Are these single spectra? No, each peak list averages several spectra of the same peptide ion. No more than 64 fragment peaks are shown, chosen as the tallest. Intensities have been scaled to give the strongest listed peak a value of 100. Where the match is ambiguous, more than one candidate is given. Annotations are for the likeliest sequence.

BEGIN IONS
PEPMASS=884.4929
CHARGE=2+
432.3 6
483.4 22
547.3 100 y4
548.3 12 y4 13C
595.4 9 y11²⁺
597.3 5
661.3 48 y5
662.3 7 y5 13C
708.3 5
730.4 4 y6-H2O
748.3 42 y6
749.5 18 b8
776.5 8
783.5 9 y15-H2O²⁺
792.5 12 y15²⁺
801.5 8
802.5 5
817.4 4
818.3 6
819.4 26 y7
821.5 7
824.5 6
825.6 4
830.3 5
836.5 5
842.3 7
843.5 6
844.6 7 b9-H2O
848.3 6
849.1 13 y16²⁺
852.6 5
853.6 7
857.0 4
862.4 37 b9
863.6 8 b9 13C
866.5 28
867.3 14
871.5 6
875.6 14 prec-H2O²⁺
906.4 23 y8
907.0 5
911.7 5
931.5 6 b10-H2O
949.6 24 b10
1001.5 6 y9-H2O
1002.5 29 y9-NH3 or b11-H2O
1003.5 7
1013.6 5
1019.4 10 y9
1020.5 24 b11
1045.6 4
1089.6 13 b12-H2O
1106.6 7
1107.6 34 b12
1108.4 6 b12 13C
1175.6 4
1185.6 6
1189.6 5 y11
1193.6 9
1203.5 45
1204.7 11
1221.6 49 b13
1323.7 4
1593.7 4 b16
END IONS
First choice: AIPLALGLLSASNPQM[Oxidation]R [99%]
Modified residues: oxidation on M16; Chemical formula: C77H134N22O23S; Source protein: 26S proteasome regulatory subunit rpn1 (rpn1, P87048); Location: 670-686; Taxon: Schizosaccharomyces pombe; Order not fixed by the main ion series: P3-L6, G7-L8, P14-M16

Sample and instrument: The material is from Schizosaccharomyces pombe. The data were collected using CID fragmentation. Fragment tolerance: 0.5 m/z.